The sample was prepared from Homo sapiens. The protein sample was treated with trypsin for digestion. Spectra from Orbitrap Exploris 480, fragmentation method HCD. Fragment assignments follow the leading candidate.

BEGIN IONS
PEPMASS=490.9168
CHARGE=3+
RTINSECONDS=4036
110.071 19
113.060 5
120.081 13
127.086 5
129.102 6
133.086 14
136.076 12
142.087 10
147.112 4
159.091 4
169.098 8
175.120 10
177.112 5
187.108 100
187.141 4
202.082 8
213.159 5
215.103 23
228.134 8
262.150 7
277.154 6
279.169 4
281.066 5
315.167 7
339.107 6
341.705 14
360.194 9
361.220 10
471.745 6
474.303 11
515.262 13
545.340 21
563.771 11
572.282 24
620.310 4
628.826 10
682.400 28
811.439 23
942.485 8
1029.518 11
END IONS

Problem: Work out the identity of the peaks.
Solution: 175.120 = y1 +R, 262.150 = y2 +S, 361.220 = y3 +V, 474.303 = y4 +I, 545.340 = y5 +A, 682.400 = y6 +H, 341.705 = y6(2+), 811.439 = y7 +E, 942.485 = y8 +M, 471.745 = y8(2+), 1029.518 = y9 +S, 515.262 = y9(2+), 572.282 = y10(2+) +N, 628.826 = y11(2+) +I, 215.103 = b2 +DV, 563.771 = y10-17(2+), 620.310 = y11-17(2+), 187.108 = a2, 202.082 = int(NS), 213.159 = int(VI), 228.134 = int(IN), 315.167 = int(INS), 110.071 = imm H

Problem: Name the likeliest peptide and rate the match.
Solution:
1. DVINSMEHAIVSR | secure